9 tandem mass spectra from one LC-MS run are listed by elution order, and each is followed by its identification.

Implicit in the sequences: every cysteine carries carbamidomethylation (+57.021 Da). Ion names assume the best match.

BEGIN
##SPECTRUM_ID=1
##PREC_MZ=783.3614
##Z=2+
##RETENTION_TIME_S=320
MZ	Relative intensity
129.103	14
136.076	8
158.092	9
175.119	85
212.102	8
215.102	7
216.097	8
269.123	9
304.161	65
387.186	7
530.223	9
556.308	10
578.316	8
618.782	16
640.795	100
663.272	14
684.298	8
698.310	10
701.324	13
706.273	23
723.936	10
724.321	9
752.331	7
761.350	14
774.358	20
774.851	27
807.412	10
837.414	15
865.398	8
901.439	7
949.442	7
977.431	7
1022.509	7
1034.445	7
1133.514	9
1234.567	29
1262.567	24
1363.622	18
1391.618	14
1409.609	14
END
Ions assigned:
158.09: y(1)-NH3
175.12: y(1)
304.16: y(2)
701.32: y(6)-NH3
774.36: parent-H2O 2+
774.85: parent-NH3 2+
1034.45: b(10)
1133.51: b(11)
1234.57: a(12)
1262.57: b(12)
1391.62: b(13)
Likeliest peptide: ADKEAAFDDAVEER, strong
Modified residues: none
Formula: C65H100N18O27
Precursor error: +4.9 ppm
From protein: Histone-binding protein RBBP4 (RBBP4, Q09028)
Protein positions: 2-15
Neutral mass: 1564.708 Da

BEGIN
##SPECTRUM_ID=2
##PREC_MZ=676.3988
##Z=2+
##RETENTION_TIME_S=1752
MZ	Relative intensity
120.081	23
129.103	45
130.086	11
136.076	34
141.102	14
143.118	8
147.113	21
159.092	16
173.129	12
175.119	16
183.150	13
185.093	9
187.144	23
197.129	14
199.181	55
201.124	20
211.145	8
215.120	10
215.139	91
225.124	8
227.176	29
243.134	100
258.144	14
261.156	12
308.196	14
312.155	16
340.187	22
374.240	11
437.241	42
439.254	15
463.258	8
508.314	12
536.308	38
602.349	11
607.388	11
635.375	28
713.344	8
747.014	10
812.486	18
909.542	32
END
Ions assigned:
129.10: y(1)-H2O
130.09: y(1)-NH3
147.11: y(1)
215.14: a(2)
225.12: b(2)-H2O
243.13: b(2)
258.14: y(2)-NH3
308.20: int. PPI
340.19: int. PIE
374.24: y(3)
437.24: int. PPIE
439.25: int. PIEV
536.31: int. PPIEV
602.35: y(5)
635.38: int. PPIEVV
812.49: y(7)
909.54: y(8)
Likeliest peptide: IELSPPIEVVQK, very strong
Modified residues: none
Formula: C62H106N14O19
Precursor error: +5.3 ppm
From protein: RE1-silencing transcription factor (REST, Q13127)
Protein positions: 763-774
Neutral mass: 1350.783 Da

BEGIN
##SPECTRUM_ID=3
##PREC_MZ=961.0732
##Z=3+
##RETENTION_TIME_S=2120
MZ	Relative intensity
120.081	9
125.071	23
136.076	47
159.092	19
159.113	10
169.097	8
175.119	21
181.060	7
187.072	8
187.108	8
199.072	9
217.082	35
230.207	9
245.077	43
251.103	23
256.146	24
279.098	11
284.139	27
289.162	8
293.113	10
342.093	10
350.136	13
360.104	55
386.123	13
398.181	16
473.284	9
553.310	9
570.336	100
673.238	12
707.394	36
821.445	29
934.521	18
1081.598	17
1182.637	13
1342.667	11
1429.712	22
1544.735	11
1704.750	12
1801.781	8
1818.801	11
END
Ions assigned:
120.08: imm. F
136.08: imm. Y
159.09: imm. W
169.10: int. AP
175.12: y(1)
187.07: int. EG
217.08: a(2)
245.08: b(2)
251.10: int. DY-CO
256.15: int. PW-CO
279.10: int. DY
284.14: int. PW
289.16: y(2)
293.11: int. YE
342.09: b(3)-H2O
350.14: int. YEG
360.10: b(3)
398.18: int. PWN
473.28: y(4)
553.31: y(5)-NH3
570.34: y(5)
673.24: int. PWNCD
707.39: y(6)
821.45: y(7)
934.52: y(8)
1081.60: y(9)
1182.64: y(10)
1342.67: y(11)
1429.71: y(12)
1544.74: y(13)
1704.75: y(14)
1801.78: y(15)-NH3
1818.80: y(15)
Likeliest peptide: DEDYEGAPWNCDSCTFLNHPALNR, very strong
Modified residues: only the fixed ones
Formula: C122H173N35O43S2
Precursor error: +3.8 ppm
From protein: TGF-beta-activated kinase 1 and MAP3K7-binding protein 3 (TAB3, Q8N5C8)
Protein positions: 679-702
Neutral mass: 2880.198 Da

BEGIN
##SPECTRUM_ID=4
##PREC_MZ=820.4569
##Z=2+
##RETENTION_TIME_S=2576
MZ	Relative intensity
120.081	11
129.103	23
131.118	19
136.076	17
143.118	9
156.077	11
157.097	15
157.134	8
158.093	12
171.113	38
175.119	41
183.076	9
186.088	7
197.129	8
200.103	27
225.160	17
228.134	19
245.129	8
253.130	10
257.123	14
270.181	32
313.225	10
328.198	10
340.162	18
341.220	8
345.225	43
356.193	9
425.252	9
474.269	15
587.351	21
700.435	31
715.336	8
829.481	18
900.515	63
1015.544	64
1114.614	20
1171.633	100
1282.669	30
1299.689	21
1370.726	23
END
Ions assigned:
136.08: imm. Y
158.09: y(1)-NH3
175.12: y(1)
228.13: b(2)
313.23: a(3)
328.20: y(3)-NH3
341.22: b(3)
345.23: y(3)
474.27: y(4)
1171.63: y(10)
1282.67: y(11)-NH3
1299.69: y(11)
Likeliest peptide: NLIQYVHLGQEGIR, strong
Modified residues: none
Formula: C73H118N22O21
Precursor error: +9.2 ppm
From protein: FRAS1-related extracellular matrix protein 2 (FREM2, Q5SZK8)
Protein positions: 1378-1391
Neutral mass: 1638.899 Da

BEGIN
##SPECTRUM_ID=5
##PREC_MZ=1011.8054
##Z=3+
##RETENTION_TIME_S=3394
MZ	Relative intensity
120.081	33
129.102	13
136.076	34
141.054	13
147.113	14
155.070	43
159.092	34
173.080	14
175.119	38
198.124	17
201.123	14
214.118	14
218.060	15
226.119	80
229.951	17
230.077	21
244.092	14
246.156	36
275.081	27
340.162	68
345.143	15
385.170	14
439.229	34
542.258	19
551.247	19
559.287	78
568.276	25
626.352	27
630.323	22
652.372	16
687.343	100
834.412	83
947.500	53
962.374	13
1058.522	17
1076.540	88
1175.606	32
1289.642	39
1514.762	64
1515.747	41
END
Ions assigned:
120.08: imm. F
159.09: imm. W
175.12: y(1)
198.12: int. PQ-CO
214.12: int. NV
218.06: b(2)
226.12: int. PQ
244.09: int. QD
246.16: y(2)
275.08: b(3)
340.16: int. PQN
345.14: int. TQD
385.17: int. APSE
439.23: int. PQNV
542.26: y(5)-NH3
559.29: y(5)
568.28: int. PQNVE
630.32: y(6)
687.34: y(7)
834.41: y(8)
947.50: y(9)
1058.52: y(10)-H2O
1076.54: y(10)
1175.61: y(11)
1289.64: y(12)
1514.76: y(14)
Likeliest peptide: GCGVGQMDWTQDLAPQNVELFGAPSEAR, strong
Modified residues: only the fixed ones
Formula: C129H197N37O44S2
Precursor error: +6.2 ppm
From protein: 182 kDa tankyrase-1-binding protein (TNKS1BP1, Q9C0C2)
Protein positions: 1336-1363
Neutral mass: 3032.394 Da

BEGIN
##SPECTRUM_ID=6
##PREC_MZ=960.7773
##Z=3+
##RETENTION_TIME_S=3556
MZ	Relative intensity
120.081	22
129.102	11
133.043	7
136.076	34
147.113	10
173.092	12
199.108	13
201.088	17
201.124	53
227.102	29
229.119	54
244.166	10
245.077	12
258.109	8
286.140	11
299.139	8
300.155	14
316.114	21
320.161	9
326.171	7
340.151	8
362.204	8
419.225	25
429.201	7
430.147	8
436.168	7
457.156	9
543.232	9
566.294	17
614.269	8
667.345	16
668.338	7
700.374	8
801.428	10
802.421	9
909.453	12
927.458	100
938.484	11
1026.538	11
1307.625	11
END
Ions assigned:
120.08: imm. F
129.10: y(1)-H2O
133.04: imm. C(cam)
136.08: imm. Y
147.11: y(1)
173.09: y(4)-NH3 2+
201.09: int. EA
201.12: a(2)
229.12: b(2)
245.08: int. ED
258.11: int. QE
300.16: b(3)
316.11: int. AED
320.16: int. GVY
362.20: y(4)
419.23: y(5)
429.20: b(4)
566.29: y(6)
667.35: y(7)
909.45: y(9)-H2O
927.46: y(9)
Likeliest peptide: VEAEDVGVYYCANLQELPYTFGGGTK, strong
Modified residues: only the fixed ones
Formula: C129H190N30O43S
Precursor error: -7.7 ppm
Neutral mass: 2879.310 Da

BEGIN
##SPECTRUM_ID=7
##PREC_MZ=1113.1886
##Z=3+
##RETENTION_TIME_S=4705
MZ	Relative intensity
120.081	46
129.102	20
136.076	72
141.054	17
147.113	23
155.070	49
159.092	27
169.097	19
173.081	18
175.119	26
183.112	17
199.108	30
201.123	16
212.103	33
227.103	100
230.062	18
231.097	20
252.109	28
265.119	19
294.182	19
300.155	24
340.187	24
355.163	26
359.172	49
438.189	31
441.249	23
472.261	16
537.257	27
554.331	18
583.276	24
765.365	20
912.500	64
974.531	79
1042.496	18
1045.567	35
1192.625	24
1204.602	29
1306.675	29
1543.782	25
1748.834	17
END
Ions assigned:
120.08: imm. F
136.08: imm. Y
159.09: imm. W
175.12: y(1)
252.11: b(2)
438.19: b(3)
537.26: b(4)
765.37: b(6)
974.53: y(8)
1045.57: y(9)
1192.63: y(10)
1306.68: y(11)
1748.83: y(15)
Likeliest peptide: NHWVIDFYAPWCGPCQNFAPEFELLAR, strong
Modified residues: only the fixed ones
Formula: C156H213N39O40S2
Precursor error: +5.0 ppm
From protein: DnaJ homolog subfamily C member 10 (DNAJC10, Q8IXB1)
Protein positions: 689-715
Neutral mass: 3336.544 Da
Apparently also in the isolation window: GSDSPAADVEIEYVTEEPEIYEPNFIFFK (3+), giving y(1) 147.11, y(2) 294.18, y(3) 441.25, y(4) 554.33, y(7) 912.50, y(9) 1204.60, y(12) 1543.78

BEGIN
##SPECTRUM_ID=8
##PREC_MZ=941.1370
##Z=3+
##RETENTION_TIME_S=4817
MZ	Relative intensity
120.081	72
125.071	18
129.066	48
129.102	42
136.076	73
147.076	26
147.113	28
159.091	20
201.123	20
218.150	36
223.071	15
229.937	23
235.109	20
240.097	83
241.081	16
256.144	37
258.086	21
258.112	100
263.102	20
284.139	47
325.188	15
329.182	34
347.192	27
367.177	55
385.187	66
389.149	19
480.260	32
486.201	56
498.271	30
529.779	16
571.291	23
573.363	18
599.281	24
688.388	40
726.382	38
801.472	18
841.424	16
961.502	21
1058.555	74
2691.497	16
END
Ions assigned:
120.08: imm. F
129.10: y(1)-H2O
136.08: imm. Y
147.11: y(1)
159.09: imm. W
201.12: y(2)-NH3
218.15: y(2)
235.11: int. DF-CO
240.10: b(2)-H2O
241.08: b(2)-NH3
256.14: int. PW-CO
258.11: b(2)
263.10: int. DF
284.14: int. PW
329.18: y(3)-H2O
347.19: y(3)
367.18: int. PWT-H2O
385.19: int. PWT
389.15: int. CID
486.20: int. PCID
498.27: int. IPWT
529.78: y(9) 2+
573.36: y(5)
599.28: int. PCIDL
688.39: y(6)
726.38: int. PWTLID
801.47: y(7)
961.50: y(8)
1058.56: y(9)
Likeliest peptide: EQIPWTLIDFYDNQPCIDLIEAK, strong
Modified residues: only the fixed ones
Formula: C129H193N29O40S
Precursor error: +7.5 ppm
From protein: Unconventional myosin-Vb (MYO5B, Q9ULV0)
Protein positions: 481-503
Neutral mass: 2820.389 Da

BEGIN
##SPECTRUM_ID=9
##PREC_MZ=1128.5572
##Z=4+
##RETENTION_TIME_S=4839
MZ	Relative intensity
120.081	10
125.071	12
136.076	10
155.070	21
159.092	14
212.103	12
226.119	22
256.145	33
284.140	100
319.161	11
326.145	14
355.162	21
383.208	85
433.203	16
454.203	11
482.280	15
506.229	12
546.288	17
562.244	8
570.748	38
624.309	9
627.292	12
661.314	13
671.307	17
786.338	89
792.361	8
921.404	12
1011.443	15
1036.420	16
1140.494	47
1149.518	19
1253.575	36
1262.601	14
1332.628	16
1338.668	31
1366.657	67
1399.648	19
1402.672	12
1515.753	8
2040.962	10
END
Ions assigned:
159.09: imm. W
212.10: int. PN
226.12: int. PQ
256.15: int. PW-CO
284.14: int. PW
319.16: y(3)
326.15: int. PNN
355.16: int. PQE
383.21: int. PWV
433.20: y(4)
454.20: int. PNNQ
506.23: b(9) 2+
546.29: y(5)
562.24: b(10)-NH3 2+
570.75: b(10) 2+
624.31: int. PNNQGI
627.29: b(11) 2+
661.31: y(6)
671.31: b(6)
786.34: b(7)
792.36: y(7)
921.40: y(8)
1011.44: b(9)
1036.42: y(9)
1140.49: b(10)
1149.52: y(10)
1253.58: b(11)
1262.60: y(11)
1332.63: y(24) 2+
1338.67: a(12)
1366.66: b(12)
1399.65: y(12)
1515.75: y(27)-H2O 2+
2040.96: y(18)
Likeliest peptide: DNDGRLDPQELLPWVVPNNQGIAQEEALHLIDEMDLNGDK, strong
Modified residues: none
Formula: C194H304N54O68S
Precursor error: +6.3 ppm
From protein: Reticulocalbin-2 (RCN2, Q14257)
Protein positions: 242-281
Neutral mass: 4510.200 Da

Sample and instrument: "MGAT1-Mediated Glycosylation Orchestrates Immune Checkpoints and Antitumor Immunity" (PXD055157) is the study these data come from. This one is from Homo sapiens. Experimental condition: strain: MDA-MB-468; material: cell lysate; extract: anti-Flag immunopurification, on-bead digest. The protease used was trypsin. Data were collected with HCD fragmentation on Q Exactive Plus.